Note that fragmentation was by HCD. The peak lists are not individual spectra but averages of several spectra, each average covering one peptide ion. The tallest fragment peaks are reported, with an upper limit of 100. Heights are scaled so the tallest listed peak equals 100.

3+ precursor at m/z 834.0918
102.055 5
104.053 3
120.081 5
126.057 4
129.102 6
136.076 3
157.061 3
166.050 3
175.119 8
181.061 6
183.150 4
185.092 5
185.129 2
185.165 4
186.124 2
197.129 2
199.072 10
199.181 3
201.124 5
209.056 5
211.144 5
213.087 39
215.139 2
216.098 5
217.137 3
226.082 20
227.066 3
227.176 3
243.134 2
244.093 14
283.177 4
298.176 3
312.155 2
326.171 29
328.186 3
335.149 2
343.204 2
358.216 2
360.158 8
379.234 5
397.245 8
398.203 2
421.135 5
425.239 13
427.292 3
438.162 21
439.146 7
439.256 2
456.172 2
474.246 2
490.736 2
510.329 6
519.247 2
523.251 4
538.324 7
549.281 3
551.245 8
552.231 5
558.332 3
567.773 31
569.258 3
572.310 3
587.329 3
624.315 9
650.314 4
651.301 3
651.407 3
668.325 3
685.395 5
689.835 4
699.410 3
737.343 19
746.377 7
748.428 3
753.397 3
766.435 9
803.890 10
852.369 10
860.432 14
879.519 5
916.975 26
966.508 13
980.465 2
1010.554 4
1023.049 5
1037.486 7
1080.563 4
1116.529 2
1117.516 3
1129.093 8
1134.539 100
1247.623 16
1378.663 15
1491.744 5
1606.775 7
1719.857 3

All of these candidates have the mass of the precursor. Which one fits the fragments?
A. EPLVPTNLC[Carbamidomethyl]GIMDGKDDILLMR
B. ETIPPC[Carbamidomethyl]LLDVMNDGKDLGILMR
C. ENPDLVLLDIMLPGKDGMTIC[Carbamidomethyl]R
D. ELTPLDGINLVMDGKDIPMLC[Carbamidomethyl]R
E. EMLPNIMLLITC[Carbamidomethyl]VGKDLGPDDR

Option C, ENPDLVLLDIMLPGKDGMTIC[Carbamidomethyl]R. Match counts for b and y ions: 2 for A, 1 for B, 30 for C, 4 for D and 1 for E.

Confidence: near certain
Annotation: a1 (102.06), immonium M (104.05), y1 (175.12), LP-CO internal (183.15), PD-CO internal (185.09), GK internal (186.12), TI-H2O internal (197.13), LL-CO internal (199.18), LP internal (211.14), PD internal (213.09), TI internal (215.14), a2 (216.10), b2-H2O (226.08), b2-NH3 (227.07), LL internal (227.18), b2 (244.09), PGK internal (283.18), PDL internal (326.17), DLV internal (328.19), y2 (335.15), IML internal (358.22), DIM internal (360.16), PGKD internal (398.20), PDLV internal (425.24), b4-H2O (438.16), b4-NH3 (439.15), b4 (456.17), y8^2+ (490.74), y9^2+ (519.25), PDLVL internal (538.32), y4 (549.28), b5-H2O (551.25), b5-NH3 (552.23), y10^2+ (567.77), b5 (569.26), y11^2+ (624.32), b6-H2O (650.31), b6-NH3 (651.30), PDLVLL internal (651.41), b6 (668.33), y12^2+ (689.84), y6 (737.34), y13^2+ (746.38), y14^2+ (803.89), y7 (852.37), y15^2+ (860.43), y16^2+ (916.98), y17^2+ (966.51), y8 (980.47), y18^2+ (1023.05), y9 (1037.49), y19^2+ (1080.56), y10-H2O (1116.53), y10-NH3 (1117.52), y20^2+ (1129.09), y10 (1134.54), y11 (1247.62), y12 (1378.66), y13 (1491.74), y14 (1606.78), y15 (1719.86)